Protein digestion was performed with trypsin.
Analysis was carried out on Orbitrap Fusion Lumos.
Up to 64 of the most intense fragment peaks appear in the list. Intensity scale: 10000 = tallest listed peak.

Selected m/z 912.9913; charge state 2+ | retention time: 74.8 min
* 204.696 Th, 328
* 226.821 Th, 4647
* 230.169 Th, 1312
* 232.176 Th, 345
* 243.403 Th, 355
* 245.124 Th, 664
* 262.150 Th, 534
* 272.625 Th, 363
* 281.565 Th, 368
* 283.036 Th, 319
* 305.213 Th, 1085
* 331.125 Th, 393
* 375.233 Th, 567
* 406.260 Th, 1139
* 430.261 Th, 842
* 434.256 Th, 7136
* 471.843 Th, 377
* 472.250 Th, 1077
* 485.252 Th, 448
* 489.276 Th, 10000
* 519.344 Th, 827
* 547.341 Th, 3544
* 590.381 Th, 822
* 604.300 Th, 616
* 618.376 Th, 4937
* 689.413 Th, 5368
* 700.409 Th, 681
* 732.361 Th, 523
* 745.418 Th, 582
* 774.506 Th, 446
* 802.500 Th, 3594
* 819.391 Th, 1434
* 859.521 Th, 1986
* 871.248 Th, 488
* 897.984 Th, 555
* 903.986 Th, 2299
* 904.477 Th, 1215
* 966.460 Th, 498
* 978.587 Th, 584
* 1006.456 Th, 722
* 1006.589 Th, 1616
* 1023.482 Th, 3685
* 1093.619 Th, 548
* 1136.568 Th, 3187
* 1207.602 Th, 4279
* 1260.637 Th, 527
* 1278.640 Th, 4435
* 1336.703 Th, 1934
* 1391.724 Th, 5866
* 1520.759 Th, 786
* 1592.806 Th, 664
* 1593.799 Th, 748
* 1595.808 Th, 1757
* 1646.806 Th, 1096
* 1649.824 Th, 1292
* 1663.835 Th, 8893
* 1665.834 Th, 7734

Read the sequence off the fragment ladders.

Charge 2+ and m/z 912.9913 put the neutral mass of the precursor at 1823.968 Da.

y ions in order from the C-terminus, measured from water plus a proton (19.018):
y2 262.150: +243.132 = a gap that could be R + S
y3 375.233: +113.083 = L/I
y4 489.276: +114.043 = N
y5 604.300: +115.024 = D
y6 732.361: +128.061 = Q
y7 819.391: +87.030 = S
y8 966.460: +147.069 = F
y9 1023.482: +57.022 = G
y10 1136.568: +113.086 = L/I
y11 1207.602: +71.034 = A
y12 1278.640: +71.038 = A
y13 1391.724: +113.084 = L/I
End of the y ladder to MH+: 433.25 = E with the terminal +304.21

b ladder, starting at 1.007 for a proton, read from the N-terminus:
b1 434.256: +433.249 = E with the terminal +304.21
b2 547.341: +113.085 = L/I
b3 618.376: +71.035 = A
b4 689.413: +71.037 = A
b5 802.500: +113.087 = L/I
b6 859.521: +57.021 = G
b7 1006.589: +147.068 = F
b8 1093.619: +87.030 = S
b10 1336.703: +243.084 = a gap that could be D + Q, or E + N, or G + W

What the steps support is (+304.21)-ELAALGFSQDNL{243.132}; they leave the rest open. I and L are not distinguished.

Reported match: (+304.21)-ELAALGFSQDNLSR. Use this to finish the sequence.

- SR: calculated 243.133, observed 243.132
Calculated mass 1823.970 Da; observed 1823.968 Da.

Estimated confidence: 99%
Labelled peaks: {"245.124": "y2-NH3", "262.150": "y2", "305.213": "tag ion", "331.125": "int SQD", "375.233": "y3", "406.260": "a1", "434.256": "b1", "472.250": "y4-NH3", "489.276": "y4", "519.344": "a2", "547.341": "b2", "590.381": "a3", "604.300": "y5", "618.376": "b3", "689.413": "b4", "732.361": "y6", "774.506": "a5", "802.500": "b5", "819.391": "y7", "859.521": "b6", "903.986": "prec-H2O 2+", "904.477": "prec-NH3 2+", "966.460": "y8", "978.587": "a7", "1006.456": "y9-NH3", "1006.589": "b7", "1023.482": "y9", "1093.619": "b8", "1136.568": "y10", "1207.602": "y11", "1260.637": "y12-H2O", "1278.640": "y12", "1336.703": "b10", "1391.724": "y13"}